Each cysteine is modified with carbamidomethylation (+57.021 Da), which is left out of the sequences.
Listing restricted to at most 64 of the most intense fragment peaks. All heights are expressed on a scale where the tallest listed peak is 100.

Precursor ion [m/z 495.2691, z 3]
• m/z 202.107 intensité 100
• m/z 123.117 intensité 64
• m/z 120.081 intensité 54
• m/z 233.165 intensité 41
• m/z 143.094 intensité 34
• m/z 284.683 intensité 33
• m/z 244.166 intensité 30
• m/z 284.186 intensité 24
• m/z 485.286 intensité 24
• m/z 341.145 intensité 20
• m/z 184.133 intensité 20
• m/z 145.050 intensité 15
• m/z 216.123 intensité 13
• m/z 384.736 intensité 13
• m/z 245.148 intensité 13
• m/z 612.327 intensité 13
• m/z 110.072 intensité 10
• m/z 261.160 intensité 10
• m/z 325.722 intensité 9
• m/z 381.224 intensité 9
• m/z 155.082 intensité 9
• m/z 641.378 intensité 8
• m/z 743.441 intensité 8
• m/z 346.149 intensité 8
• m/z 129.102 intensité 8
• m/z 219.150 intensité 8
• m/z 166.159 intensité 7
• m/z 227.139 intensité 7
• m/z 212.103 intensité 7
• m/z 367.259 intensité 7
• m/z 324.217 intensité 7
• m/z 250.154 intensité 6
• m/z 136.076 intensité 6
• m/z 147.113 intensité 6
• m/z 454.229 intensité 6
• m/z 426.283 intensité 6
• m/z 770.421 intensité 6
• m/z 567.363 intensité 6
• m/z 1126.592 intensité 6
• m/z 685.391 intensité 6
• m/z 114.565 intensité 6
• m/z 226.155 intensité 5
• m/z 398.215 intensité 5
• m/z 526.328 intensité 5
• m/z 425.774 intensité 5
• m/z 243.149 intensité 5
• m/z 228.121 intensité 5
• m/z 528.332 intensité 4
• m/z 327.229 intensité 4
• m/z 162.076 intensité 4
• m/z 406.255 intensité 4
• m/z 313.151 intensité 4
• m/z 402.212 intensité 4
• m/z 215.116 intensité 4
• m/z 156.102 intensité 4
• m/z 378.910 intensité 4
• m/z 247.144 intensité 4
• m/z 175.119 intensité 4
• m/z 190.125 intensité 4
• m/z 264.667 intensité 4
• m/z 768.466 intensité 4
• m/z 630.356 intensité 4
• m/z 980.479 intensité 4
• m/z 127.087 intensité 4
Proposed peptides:
  IFPGGEIQ(+0.98)FLHPK (0.99)
Precursor mass error: -1.1 ppm
Share of listed intensity explained: 32%
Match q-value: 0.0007
Source protein: Photosystem I reaction center subunit II (psaD, D1J785)
Position in protein: 86-98
Species: Ectocarpus siliculosus
Order not shown by the fragments: I1-F2, G4-I7, F9-L10
Annotated peaks: y1 147.113, y2 244.166, y3 381.224, y5 641.378, y6 770.421, y10 1126.592, y11++ 612.327, b2 261.160, y1-H2O 129.102, y2-H2O 226.155, y2-NH3 227.139, b2-H2O 243.149, a2 233.165, PGG internal 212.103, PGGE internal 341.145, PGGEI internal 454.229, immonium H 110.072, immonium F 120.081

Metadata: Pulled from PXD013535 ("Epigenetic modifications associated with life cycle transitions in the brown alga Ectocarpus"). Sample from Ectocarpus siliculosus. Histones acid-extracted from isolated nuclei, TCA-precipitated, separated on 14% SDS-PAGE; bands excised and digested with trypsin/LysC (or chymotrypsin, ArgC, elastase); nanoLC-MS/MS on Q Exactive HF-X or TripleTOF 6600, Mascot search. Sample details: strain: Ec32; material: histones from isolated nuclei; extract: acid-extracted histones, SDS-PAGE gel band, protease digest. The peptides come from proteins digested with trypsin. Which instrument and fragmentation? Q Exactive HF-X and HCD.